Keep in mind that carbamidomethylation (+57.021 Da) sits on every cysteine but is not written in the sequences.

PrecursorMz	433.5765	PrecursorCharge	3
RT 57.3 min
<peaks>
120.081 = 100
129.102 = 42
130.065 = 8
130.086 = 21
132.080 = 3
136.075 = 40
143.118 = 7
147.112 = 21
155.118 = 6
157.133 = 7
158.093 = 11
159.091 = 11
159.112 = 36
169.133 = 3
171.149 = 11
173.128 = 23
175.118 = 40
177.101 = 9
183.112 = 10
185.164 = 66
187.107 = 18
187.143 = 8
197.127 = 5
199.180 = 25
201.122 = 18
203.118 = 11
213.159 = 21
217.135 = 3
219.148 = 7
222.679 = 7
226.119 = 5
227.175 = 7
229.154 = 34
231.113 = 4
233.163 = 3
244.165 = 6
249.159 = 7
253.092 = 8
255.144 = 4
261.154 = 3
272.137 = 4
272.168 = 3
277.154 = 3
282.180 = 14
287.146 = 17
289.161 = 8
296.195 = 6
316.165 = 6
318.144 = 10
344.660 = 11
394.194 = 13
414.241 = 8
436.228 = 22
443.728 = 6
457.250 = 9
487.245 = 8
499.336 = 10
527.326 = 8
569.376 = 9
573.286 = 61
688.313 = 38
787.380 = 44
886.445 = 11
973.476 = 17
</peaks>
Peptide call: VLLSVVDHFNR
Conf.: 0.99
Mods: none; Elemental formula: C59H95N17O16; Calculated monoisotopic mass: 1297.7143 Da; Mass error: -5.1 ppm; Share of listed intensity explained: 63%; Cleavages seen: 9 of 10; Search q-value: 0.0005; Measured neutral mass: 1297.708 Da; Specificity: one end was not made by the enzyme; Residues the ladder does not order: V1-L2
Identified fragments: 120.081 imm(F); 158.093 y1-NH3; 159.112 SV-CO internal; 173.128 LS-CO internal; 175.118 y1; 183.112 LS-H2O internal; 185.164 a2; 187.107 SV internal; 199.180 LL-CO internal; 201.122 LS internal; 213.159 b2; 227.175 LL internal; 253.092 DH internal; 272.137 y2-NH3; 287.146 y4²⁺; 289.161 y2; 344.660 y5²⁺; 394.194 y6²⁺; 436.228 y3; 443.728 y7²⁺; 487.245 y8²⁺; 573.286 y4; 688.313 y5; 787.380 y6; 886.445 y7; 973.476 y8

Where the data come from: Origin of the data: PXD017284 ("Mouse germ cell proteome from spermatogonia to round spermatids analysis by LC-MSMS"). Organism(s): Mus musculus. Experimental condition: material: male germ cells; fraction: fraction 5. The peptides result from digestion with trypsin. Data were collected with HCD fragmentation on Q Exactive HF.